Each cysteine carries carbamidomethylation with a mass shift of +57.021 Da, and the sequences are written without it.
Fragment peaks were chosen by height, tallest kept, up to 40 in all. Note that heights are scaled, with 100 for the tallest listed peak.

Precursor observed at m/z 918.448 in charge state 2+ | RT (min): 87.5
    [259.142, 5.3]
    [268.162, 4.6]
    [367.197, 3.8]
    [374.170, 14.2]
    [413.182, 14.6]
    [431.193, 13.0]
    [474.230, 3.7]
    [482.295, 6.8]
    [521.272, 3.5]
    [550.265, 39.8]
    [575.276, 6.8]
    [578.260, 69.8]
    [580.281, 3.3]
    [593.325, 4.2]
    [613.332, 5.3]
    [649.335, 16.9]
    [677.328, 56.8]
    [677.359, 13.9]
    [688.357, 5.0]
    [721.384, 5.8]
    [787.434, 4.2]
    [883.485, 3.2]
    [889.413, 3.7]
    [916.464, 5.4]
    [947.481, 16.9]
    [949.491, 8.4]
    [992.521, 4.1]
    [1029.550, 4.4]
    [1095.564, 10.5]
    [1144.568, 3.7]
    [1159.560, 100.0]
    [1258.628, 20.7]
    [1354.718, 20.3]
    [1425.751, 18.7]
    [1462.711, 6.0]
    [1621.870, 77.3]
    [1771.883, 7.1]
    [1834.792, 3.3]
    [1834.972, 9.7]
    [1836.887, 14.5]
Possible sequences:
1. (ac)-MLSGFRAGHGCTSATLK: 50%
2. (ac)-MLSGFARGHGCTSATLK: 10%
Two adjacent residues could be the other way round.
Neutral mass: 1834.881 Da
Interpreted peaks, assuming the first:
374.17 → b3
413.18 → b4-18
431.19 → b4
550.27 → a5
578.26 → b5
1258.63 → y12
1462.71 → y14
Probably co-isolated: TLPVAPLDIEVLTPDSR (2+), giving y4 474.23, b5 482.30, y5 575.28, y6 688.36, y8 916.46, y9 1029.55, y12 1354.72, y13 1425.75, y15 1621.87

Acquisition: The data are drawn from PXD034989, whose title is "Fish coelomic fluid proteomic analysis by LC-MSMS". For digestion, trypsin was used. Acquisition instrument: timsTOF Pro.